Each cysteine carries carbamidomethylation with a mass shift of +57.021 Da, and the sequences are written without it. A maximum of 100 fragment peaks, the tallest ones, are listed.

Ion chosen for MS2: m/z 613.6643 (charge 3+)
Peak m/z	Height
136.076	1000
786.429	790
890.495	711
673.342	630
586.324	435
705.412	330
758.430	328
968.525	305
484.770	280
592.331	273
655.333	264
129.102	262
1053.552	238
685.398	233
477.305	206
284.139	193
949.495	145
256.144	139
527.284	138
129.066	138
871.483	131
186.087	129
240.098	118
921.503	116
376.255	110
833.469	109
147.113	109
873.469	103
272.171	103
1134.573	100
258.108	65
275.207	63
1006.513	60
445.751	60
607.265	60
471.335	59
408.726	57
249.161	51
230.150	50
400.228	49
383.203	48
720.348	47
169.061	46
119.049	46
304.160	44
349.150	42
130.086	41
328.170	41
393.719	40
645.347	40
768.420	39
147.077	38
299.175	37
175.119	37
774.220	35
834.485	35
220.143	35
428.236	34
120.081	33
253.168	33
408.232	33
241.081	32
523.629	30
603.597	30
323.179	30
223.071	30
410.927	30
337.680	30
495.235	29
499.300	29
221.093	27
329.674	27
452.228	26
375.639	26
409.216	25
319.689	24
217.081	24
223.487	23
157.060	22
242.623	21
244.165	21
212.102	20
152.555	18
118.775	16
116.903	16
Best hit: LRNMASLYGQLDTTKK (99%)
Formula: C79H135N23O25S
Theoretical neutral mass: 1837.9720 Da
Precursor error: -0.5 ppm
Intensity explained: 66%
Bonds covered: 10 of 15
Protein: Netrin-G1 (NTNG1, Q9Y2I2)
Observed mass: 1837.971 Da
Residues whose order the peaks leave open: L1-S6
Fragment ions: y1-H2O+ = 129.10, y1-NH3+ = 130.09, imm Y = 136.08, y1+ = 147.11, GQ internal = 186.09, DT internal = 217.08, YG internal = 221.09, y4-H2O++ = 230.15, b2-NH3+ = 253.17, y2+ = 275.21, b6-H2O++ = 328.17, YGQ internal = 349.15, y3+ = 376.26, b7++ = 393.72, y7-H2O++ = 408.23, y7-NH3++ = 408.73, y8++ = 445.75, y4+ = 477.31, y9++ = 527.28, y5+ = 592.33, a6+ = 645.35, b6-H2O+ = 655.33, b6+ = 673.34, y6+ = 705.41, a7+ = 758.43, b7-H2O+ = 768.42, b7+ = 786.43, y7+ = 833.47, y8-NH3+ = 873.47, y8+ = 890.50, a8+ = 921.50, b8+ = 949.50, b9+ = 1006.51, y9+ = 1053.55, b10+ = 1134.57

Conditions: The sample material stems from Homo sapiens. Protease used: trypsin. Fragment ions were generated by HCD.